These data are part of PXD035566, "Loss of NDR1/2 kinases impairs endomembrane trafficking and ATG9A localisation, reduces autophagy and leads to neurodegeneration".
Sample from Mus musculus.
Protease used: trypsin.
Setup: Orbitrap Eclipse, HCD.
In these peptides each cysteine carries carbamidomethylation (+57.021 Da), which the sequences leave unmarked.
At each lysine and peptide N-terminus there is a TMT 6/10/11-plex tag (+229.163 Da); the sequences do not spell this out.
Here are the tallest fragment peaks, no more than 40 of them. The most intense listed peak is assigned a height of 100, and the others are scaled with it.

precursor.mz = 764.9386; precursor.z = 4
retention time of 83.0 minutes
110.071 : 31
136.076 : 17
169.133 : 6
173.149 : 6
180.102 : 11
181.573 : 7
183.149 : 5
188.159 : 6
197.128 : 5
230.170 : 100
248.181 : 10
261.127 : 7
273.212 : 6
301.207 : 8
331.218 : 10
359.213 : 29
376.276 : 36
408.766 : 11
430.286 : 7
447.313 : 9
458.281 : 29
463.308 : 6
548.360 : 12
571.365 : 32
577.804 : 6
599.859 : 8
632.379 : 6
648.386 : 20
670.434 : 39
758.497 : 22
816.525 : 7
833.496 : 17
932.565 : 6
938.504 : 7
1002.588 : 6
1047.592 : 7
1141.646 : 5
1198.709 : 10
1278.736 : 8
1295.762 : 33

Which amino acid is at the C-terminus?
Lysine, symbol K.

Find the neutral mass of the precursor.
3055.725 Da = 4 × (m/z − 1.00728).

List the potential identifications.
EVIVYVDDNQKPPVGEGLNRK
Confidence: firm
Other contenders: none

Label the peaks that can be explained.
[(136.076, "imm Y"), (169.133, "int PV-CO"), (197.128, "int PV"), (230.170, "tag ion"), (331.218, "a1"), (359.213, "b1"), (376.276, "y1"), (408.766, "y5++"), (430.286, "a2"), (458.281, "b2"), (571.365, "b3"), (599.859, "y9++"), (632.379, "y13+++"), (648.386, "y10++"), (670.434, "b4"), (816.525, "y5"), (833.496, "b5"), (932.565, "b6"), (1002.588, "y7"), (1047.592, "b7"), (1198.709, "y9"), (1278.736, "y10-NH3"), (1295.762, "y10")]

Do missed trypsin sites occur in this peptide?
1 found, after R20.

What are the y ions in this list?
y1, y5, y7, y9, y10 and y13.

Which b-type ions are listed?
b1, b2, b3, b4, b5, b6 and b7.

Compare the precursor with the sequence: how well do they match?
We calculate m/z 764.9391, so the error is -0.7 ppm.